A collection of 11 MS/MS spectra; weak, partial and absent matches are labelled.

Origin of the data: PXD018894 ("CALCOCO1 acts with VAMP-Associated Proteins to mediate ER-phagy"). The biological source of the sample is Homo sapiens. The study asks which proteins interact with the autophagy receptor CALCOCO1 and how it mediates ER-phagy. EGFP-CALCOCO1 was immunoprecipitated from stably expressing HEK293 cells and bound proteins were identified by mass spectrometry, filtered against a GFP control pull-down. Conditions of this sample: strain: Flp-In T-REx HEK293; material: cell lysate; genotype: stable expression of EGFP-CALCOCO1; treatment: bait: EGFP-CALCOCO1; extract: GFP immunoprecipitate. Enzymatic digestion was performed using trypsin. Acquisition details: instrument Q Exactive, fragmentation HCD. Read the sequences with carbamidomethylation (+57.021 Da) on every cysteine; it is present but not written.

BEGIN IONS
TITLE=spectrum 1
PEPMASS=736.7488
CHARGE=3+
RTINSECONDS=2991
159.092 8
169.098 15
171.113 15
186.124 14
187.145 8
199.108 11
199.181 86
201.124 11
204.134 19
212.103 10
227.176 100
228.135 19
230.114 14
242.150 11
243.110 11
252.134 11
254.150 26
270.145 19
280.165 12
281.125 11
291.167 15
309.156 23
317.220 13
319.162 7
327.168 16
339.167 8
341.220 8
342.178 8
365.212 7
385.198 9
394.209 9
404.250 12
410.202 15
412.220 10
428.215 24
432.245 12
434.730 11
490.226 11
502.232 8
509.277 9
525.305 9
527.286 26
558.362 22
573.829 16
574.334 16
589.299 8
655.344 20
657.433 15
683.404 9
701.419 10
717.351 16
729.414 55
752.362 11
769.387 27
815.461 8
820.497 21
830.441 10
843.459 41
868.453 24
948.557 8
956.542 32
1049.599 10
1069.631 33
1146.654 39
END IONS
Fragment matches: y7 729.414; y8 843.459; y10 1069.631; y9 956.542; b3-H2O 254.150; y3 291.167; y4 404.250; y7++ 365.212
Top hit: ASIPATSAVQNVLINPS(fo)LIGSK
Confidence in the match: 30%
Competing matches: ASIPATSAVQNVLINPSLIGS(fo)K, probability 5%

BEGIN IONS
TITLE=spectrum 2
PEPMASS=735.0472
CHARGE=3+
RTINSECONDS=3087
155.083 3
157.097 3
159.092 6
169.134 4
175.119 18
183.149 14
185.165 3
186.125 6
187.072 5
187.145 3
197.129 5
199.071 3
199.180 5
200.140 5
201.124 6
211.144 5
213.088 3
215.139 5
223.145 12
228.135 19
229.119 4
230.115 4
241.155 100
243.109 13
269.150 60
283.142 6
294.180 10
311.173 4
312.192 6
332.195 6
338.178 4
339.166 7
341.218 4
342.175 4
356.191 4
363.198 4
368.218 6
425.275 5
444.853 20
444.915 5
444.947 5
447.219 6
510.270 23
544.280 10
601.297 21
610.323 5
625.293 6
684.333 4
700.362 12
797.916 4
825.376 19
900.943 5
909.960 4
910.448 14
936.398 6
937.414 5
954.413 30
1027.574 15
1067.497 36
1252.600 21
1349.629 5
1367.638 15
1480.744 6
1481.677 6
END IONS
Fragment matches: a2 241.155; b2 269.150; y9 1067.497; y8 954.413; y4 510.270; y11 1252.600; y7 825.376; VQ internal 228.135; y1 175.119; y12 1367.638; QN internal 243.109; LD-CO internal 201.124; y5 625.293; GK internal 186.125; y13 1480.744; y8-H2O 936.398; b3 368.218; VQ-CO internal 200.140; y12-H2O 1349.629; b5 610.323; y16-NH3++ 909.960; y12++ 684.333; LVQ internal 341.218; LD internal 229.119; y3 363.198; QNL internal 356.191; VQN internal 342.175
Top hit: (+26)-ELVQNLLDGKIEAEDFTSR
Confidence in the match: 90%
Organism: Homo sapiens

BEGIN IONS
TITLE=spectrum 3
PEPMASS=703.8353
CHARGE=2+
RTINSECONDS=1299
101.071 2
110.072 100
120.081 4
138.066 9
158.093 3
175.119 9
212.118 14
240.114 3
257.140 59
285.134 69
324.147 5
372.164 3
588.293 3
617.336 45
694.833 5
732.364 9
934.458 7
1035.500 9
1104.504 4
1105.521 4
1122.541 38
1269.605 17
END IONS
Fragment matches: H immonium 110.072; b2 285.134; a2 257.140; y5 617.336; y10 1122.541; y11 1269.605; y9 1035.500; y6 732.364; y1 175.119; y8 934.458; precursor-H2O++ 694.833; F immonium 120.081; y10-NH3 1105.521; y1-NH3 158.093; b3 372.164; Q immonium 101.071
Top hit: HFSTTTN(deam)NIQSR
Confidence in the match: 95%
Organism: Homo sapiens

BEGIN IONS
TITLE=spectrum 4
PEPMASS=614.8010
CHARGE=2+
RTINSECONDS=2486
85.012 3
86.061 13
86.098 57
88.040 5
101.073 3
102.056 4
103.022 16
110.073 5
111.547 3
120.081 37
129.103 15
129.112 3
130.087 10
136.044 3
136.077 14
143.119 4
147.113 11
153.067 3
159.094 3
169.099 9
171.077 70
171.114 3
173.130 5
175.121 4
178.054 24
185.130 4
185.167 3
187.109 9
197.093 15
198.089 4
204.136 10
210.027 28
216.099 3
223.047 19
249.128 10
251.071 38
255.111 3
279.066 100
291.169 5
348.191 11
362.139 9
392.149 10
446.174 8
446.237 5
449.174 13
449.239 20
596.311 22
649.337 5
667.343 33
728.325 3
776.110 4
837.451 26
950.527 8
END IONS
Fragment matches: b2 279.066; L/I immonium 86.098; a2 251.071; F immonium 120.081; y7 667.343; y9 837.451; y6 596.311; y5 449.239; y1-H2O 129.103; b4 449.174; y1 147.113; y4 348.191; b3 392.149; y2 204.136; y1-NH3 130.087; y2-NH3 187.109; y10 950.527; y3 291.169; a1 88.040; y7-H2O 649.337; IG-CO internal 143.119; IA internal 185.130; IG internal 171.114
Top hit: DM(diox)IGIAFTGSGK
Confidence in the match: 85%
Organism: Homo sapiens

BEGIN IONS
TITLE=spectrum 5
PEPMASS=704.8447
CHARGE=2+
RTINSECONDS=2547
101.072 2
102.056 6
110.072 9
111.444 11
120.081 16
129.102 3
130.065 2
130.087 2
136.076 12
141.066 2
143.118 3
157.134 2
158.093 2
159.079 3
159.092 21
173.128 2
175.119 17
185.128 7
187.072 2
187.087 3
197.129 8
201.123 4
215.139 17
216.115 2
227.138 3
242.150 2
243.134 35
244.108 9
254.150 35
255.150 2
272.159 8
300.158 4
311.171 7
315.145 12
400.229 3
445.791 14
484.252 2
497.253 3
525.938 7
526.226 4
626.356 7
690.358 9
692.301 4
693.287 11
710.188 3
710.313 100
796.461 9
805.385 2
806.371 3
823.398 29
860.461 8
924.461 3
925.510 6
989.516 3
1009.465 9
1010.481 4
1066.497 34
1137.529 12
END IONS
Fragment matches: y6 710.313; b3-H2O 254.150; y9 1066.497; y7 823.398; W immonium 159.092; y1 175.119; AGW internal 315.145; y10 1137.529; y6-NH3 693.287; y8 1009.465; GW internal 244.108; b3 272.159; LA internal 185.128; SL internal 201.123; y6-H2O 692.301; y4 526.226; y7-NH3 806.371; b2 159.079; y7-H2O 805.385; WLPS internal 484.252; SL-CO internal 173.128; b2-H2O 141.066; LAG internal 242.150; GW-CO internal 216.115; LA-CO internal 157.134; y1-NH3 158.093
Top hit: ASLAGWLPSSM(diox)TR
Confidence in the match: 85%
Organism: Homo sapiens

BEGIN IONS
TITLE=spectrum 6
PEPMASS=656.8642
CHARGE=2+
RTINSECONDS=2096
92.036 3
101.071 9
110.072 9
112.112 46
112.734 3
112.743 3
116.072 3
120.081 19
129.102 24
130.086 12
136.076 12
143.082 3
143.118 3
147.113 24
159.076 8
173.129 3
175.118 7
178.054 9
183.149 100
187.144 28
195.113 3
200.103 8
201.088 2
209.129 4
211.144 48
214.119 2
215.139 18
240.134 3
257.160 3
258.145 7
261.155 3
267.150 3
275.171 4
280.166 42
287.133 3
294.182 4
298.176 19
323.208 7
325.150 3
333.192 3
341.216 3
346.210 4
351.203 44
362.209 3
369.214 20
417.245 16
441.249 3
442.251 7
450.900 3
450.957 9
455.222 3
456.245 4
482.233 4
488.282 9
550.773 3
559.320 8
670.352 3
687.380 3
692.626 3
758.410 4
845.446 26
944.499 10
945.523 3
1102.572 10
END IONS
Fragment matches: a2 183.149; b2 211.144; b4-H2O 351.203; b3-H2O 280.166; y9 845.446; y1-H2O 129.102; y1 147.113; b4 369.214; b3 298.176; y4 417.245; y1-NH3 130.086; y12 1102.572; y5 488.282; Q immonium 101.071; y6 559.320; SA internal 159.076; AQ internal 200.103; y2-NH3 258.145; y3 346.210; y8 758.410; y2 275.171; y2-H2O 257.160; y7 687.380; AA internal 143.082; y7-NH3 670.352; SAQ internal 287.133; a4 341.216; AAA internal 214.119
Top hit: (+26)-ALSAVSAQAAAAQK
Confidence in the match: 90%
Organism: Homo sapiens

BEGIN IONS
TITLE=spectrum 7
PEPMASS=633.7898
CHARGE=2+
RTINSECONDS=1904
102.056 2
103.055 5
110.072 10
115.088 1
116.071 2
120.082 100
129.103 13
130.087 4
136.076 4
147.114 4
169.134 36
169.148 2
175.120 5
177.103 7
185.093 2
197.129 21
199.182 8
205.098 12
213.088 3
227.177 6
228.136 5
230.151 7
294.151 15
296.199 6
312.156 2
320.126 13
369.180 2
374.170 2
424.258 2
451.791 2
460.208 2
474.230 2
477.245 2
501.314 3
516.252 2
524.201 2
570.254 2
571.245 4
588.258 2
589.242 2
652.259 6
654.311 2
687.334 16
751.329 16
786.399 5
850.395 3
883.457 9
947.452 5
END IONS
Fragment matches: F immonium 120.082; PV-CO internal 169.134; PV internal 197.129; y6 751.329; y6-CH4SO 687.334; y2 294.151; b3 320.126; y1-H2O 129.103; b2 205.098; y8-CH4SO 883.457; a2 177.103; y2-CH4SO 230.151; PVV internal 296.199; y5 652.259; VQ internal 228.136; y7-CH4SO 786.399; y8 947.452; y1 147.114; y1-NH3 130.087; DP internal 213.088; y7 850.395; PVVQS(fo)D internal 654.311; DPV internal 312.156; DP-CO internal 185.093; b5 516.252; y8++ 474.230; y4 524.201; y4-CH4SO 460.208; GDPV internal 369.180; PVVQ internal 424.258
Top hit: FGDPVVQS(fo)DM(ox)K
Confidence in the match: 90%
Organism: Homo sapiens

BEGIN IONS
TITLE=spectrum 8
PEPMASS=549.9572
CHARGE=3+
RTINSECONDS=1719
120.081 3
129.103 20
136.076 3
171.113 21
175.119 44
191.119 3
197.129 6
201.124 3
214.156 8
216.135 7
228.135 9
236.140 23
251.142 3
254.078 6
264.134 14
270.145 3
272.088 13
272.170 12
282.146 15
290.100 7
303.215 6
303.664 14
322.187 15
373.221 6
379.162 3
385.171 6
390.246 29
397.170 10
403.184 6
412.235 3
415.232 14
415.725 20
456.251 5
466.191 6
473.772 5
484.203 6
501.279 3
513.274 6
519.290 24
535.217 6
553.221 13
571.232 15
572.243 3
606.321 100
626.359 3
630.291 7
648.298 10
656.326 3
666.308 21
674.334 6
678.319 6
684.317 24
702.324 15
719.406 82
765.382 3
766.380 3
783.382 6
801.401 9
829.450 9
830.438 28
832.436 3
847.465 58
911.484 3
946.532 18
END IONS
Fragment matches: y5 606.321; y6 719.406; y7 847.465; y1 175.119; y3 390.246; y7-NH3 830.438; y4 519.290; b6-H2O 684.317; y7-NH3++ 415.725; y8 946.532; b6 702.324; b5-H2O 571.232; b2-H2O 282.146; y5++ 303.664; y7-H2O++ 415.232; DSS-H2O internal 272.088; b3-H2O 397.170; b7 801.401; y7-H2O 829.450; VQ internal 228.135; SK internal 216.135; DSS internal 290.100; y2 303.215; a6 674.334; DSSL internal 403.184; b4-H2O 484.203; y3-NH3 373.221; b7-H2O 783.382; y8++ 473.772; y4-H2O++ 251.142; SL internal 201.124; y4-H2O 501.279
Top hit: (ac)-EKDSSLVQLSESKR
Confidence in the match: 90%
Organism: Homo sapiens

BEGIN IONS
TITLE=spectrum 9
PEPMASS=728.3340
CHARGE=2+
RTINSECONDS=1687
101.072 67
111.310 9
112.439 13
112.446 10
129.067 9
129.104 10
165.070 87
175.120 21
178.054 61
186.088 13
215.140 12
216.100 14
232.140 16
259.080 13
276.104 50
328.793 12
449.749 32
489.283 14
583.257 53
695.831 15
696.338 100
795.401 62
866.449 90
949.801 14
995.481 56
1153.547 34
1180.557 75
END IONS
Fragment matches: y6 696.338; y8 866.449; y11 1180.557; Q immonium 101.072; y7 795.401; y9 995.481; y5 583.257; b2 276.104; y1 175.120; QG internal 186.088; b2-NH3 259.080
Top hit: M(ox)QGQEAVLAM(diox)SSR
Confidence in the match: 85%
Organism: Homo sapiens

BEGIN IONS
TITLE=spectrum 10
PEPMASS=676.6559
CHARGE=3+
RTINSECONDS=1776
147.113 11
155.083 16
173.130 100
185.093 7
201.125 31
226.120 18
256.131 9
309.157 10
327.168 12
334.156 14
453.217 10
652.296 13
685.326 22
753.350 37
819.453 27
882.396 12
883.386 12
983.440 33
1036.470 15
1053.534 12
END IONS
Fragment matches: a2 173.130; y6 753.350; y8 983.440; b2 201.125; PGA internal 226.120; PG internal 155.083; y9-H2O 1036.470; y5 652.296; PGAT internal 327.168; y7 882.396; y1 147.113
Top hit: TVPGATTTSSAATETM(diox)ENVK
Confidence in the match: 35%

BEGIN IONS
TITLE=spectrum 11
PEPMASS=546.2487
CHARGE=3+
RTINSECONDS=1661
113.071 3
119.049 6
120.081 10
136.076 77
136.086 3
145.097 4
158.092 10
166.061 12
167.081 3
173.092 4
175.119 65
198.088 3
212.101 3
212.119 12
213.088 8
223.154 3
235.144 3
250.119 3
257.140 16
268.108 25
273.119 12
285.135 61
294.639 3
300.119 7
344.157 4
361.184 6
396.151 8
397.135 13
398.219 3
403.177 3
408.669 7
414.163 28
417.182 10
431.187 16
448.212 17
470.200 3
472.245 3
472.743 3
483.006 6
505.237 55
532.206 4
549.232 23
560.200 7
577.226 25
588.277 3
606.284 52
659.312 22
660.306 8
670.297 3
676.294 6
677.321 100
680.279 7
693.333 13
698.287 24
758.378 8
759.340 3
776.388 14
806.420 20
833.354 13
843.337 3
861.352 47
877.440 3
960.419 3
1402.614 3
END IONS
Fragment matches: y7 677.321; Y immonium 136.076; y1 175.119; b2 285.135; y5 505.237; y6 606.284; b7 861.352; PNSN(deam) internal 414.163; PNSN(deam)Y internal 577.226; b6 698.287; y7-H2O 659.312; y4 448.212; a2 257.140; y8 776.388; a7 833.354; y2-NH3 273.119; F immonium 120.081; y1-NH3 158.092; y8-H2O 758.378; b6-H2O 680.279; y3 361.184; PNSN(deam)YV internal 676.294; AT-CO internal 145.097; AT internal 173.092; y3-NH3 344.157; y6-H2O 588.277; b7-H2O 843.337; y6-H2O++ 294.639; PN internal 212.101; b8 960.419; a6 670.297
Top hit: FHPNSN(deam)YVATGSADR
Confidence in the match: 55%
Competing matches: FHPN(deam)SNYVATGSADR, probability 45%
Organism: Homo sapiens